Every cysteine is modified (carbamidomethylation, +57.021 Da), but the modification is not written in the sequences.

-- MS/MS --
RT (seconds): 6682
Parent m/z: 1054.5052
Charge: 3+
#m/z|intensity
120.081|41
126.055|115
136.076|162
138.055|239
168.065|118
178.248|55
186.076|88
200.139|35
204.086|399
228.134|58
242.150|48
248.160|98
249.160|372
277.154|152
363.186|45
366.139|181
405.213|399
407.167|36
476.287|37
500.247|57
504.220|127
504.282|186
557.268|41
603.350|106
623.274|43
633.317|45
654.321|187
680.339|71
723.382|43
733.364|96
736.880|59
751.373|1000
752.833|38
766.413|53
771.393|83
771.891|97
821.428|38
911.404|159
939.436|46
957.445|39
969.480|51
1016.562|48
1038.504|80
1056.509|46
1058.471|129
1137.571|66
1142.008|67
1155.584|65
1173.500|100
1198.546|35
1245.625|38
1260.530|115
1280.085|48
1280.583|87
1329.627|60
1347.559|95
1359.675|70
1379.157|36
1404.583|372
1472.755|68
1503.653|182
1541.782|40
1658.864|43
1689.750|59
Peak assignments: 248.16 [y2+], 363.19 [y3+], 500.25 [y4+], 557.27 [y5+], 654.32 [y6+], 751.37 [y7+], 911.40 [y8+], 1058.47 [y9+], 1173.50 [y10+], 1260.53 [y11+], 1347.56 [y12+], 1404.58 [y13+], 1503.65 [y14+], 1689.75 [y16+], 1142.01 [y21++], 1198.55 [y22++], 1280.09 [y23++], 1329.63 [y24++], 1379.16 [y25++], 277.15 [b2+], 405.21 [b3+], 504.28 [b4+], 603.35 [b5+], 766.41 [b6+], 1016.56 [b8+], 1245.63 [b10+], 1359.68 [b11+], 680.34 [b11++], 1472.76 [b12+], 736.88 [b12++], 1658.86 [b14+], 733.36 [y7-H2O+], 1541.78 [b13-H2O+], 771.39 [b13-H2O++], 249.16 [a2+], 476.29 [a4+], 200.14 [int. QV-CO], 228.13 [int. QV], 242.15 [int. IQ], 407.17 [int. PGHN(deam)], 504.22 [int. PPGHN(deam)], 120.08 [imm F], 136.08 [imm Y], 771.89 [b13-H2O++ isotope], 1280.58 [y23++ isotope]
Proposed sequence: YIQVVYLHN(deam)NNISVVGSSDFCPPGHN(deam)TK - uncertain, 60%; YIQVVYLHNN(deam)NISVVGSSDFCPPGHN(deam)TK - outside chance, 35%
Organism: Homo sapiens

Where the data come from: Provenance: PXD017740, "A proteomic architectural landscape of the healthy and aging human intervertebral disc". The origin of the sample is Homo sapiens. The sample: material: intervertebral disc; extract: 4M guanidine hydrochloride extract, tryptic peptides; fraction: high pH reversed-phase fraction 2. The proteins underwent trypsin digestion. The mass spectrometer used was Orbitrap Fusion Lumos, with HCD as the fragmentation method.